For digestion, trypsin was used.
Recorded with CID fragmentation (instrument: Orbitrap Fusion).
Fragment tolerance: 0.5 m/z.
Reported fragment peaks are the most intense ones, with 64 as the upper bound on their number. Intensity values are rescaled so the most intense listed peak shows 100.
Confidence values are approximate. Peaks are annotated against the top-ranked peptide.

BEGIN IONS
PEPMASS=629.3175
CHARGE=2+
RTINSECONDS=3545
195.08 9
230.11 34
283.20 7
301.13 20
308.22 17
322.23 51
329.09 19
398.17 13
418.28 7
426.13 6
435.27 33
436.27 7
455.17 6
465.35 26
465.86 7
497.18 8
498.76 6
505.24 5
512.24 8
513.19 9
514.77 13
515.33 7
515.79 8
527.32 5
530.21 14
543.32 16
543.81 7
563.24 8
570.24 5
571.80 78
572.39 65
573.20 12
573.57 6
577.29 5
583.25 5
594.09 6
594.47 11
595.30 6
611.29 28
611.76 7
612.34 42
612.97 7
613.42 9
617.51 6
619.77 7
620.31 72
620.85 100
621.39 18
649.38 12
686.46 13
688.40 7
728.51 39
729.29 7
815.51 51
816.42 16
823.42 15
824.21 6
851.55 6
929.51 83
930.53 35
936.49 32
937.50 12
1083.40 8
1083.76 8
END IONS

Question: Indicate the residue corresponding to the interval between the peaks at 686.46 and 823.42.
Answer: The observed gap, 136.96, agrees with the residue mass of histidine (H), 137.06.

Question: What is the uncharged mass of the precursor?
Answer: Mass (neutral) 1256.620 Da, computed as (m/z − 1.00728) × 2.

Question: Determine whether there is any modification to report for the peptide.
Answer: No modifications to list.

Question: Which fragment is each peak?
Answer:
929.51	y8
571.80	y11^2+
620.31	parent-H2O^2+
572.39	y4
815.51	y7
322.23	y2
612.34	b7-NH3 or y5-NH3
728.51	y6
930.53	y8 M+1
230.11	b3
435.27	y3
936.49	b10
611.29	b7-H2O or y5-H2O
465.35	y8^2+
301.13	a4
329.09	b4
543.32	y10^2+
816.42	y7 M+1
823.42	b9
530.21	b6
514.77	y9^2+
686.46	b8
937.50	b10 M+1
573.20	y4 M+1
513.19	b6-NH3
512.24	b6-H2O
418.28	y3-NH3
436.27	y3 M+1
426.13	b5-NH3

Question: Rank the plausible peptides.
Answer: DGGVNSVGHIFR, 99%

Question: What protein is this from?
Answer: Amine oxidase (AB1Y20_022951, A0AB34JET0), residues 514 to 525.

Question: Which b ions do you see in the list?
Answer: b3, b4, b6, b8, b9 and b10.